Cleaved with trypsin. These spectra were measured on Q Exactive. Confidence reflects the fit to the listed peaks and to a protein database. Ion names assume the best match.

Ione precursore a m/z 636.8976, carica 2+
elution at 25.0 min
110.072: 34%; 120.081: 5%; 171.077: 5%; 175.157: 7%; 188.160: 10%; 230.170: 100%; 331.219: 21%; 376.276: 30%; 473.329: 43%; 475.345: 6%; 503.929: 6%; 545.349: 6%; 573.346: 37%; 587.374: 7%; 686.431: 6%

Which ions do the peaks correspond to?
{"y1 +K(tmt)": 376.28, "y2 +P": 473.33, "y3 +N": 587.37, "b1 +(tmt)-T": 331.22, "b3 +LE": 573.35, "b4 +I": 686.43, "a3": 545.35, "whole tag": 230.17}

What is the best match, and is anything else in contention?
  (tmt)-TLEINPK(tmt) (prob. 99%)

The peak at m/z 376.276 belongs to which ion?
Ion: y1. m/z: 376.276. Corresponds to the last residue (K), charge 1+.

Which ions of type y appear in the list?
y1, y2 and y3.